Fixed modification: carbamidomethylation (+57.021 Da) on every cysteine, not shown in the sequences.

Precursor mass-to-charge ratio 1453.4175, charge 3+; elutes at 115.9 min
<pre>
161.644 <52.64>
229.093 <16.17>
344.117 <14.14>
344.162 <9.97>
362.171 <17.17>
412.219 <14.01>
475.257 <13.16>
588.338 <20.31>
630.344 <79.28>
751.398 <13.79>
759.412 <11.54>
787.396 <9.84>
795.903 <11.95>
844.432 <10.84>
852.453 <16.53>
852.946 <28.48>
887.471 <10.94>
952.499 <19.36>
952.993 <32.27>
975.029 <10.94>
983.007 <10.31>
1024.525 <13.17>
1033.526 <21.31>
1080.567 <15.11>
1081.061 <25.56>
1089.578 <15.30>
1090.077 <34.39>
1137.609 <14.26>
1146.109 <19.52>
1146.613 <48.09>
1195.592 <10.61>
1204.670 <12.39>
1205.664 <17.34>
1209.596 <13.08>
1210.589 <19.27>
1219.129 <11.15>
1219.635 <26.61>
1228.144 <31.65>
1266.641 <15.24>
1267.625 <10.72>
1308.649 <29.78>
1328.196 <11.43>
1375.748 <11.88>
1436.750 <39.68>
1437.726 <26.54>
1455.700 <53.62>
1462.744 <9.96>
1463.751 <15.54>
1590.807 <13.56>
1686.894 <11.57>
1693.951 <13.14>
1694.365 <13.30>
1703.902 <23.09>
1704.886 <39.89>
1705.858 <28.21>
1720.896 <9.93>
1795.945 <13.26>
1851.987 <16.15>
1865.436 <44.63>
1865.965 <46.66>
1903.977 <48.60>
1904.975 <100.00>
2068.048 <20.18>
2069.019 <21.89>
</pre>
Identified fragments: none made
Match: unassigned
Neutral mass: 4357.231 Da

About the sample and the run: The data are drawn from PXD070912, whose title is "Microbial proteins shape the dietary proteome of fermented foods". Proteins were subjected to digestion with trypsin. Fragmentation: HCD; instrument: Orbitrap Exploris 480.